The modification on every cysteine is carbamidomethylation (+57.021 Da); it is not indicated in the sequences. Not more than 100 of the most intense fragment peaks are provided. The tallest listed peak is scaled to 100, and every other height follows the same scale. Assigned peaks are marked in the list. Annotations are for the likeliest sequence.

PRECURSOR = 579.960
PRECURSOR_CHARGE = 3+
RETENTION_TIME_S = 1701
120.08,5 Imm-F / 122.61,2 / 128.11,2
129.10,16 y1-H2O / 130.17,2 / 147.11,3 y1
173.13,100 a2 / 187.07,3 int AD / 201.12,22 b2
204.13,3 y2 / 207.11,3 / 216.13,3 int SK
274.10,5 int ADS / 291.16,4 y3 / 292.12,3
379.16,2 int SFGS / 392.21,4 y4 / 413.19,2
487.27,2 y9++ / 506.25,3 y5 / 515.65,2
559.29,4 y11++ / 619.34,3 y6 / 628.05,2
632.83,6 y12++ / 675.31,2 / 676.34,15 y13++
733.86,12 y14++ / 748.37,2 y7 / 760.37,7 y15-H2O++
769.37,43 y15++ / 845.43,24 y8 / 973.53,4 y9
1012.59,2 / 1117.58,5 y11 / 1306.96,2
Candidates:
1. SIADSFGSKPELNTSGK - 0.99
Mods: none | Monoisotopic mass: 1736.8581 Da | Explained intensity: 93% | Bonds covered: 14 of 16 | Stretches of unproven order: S1-I2, G7-S8

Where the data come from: The enzyme used for digestion was trypsin. The peptide ions were fragmented by HCD; the mass spectrometer was Orbitrap Exploris 480.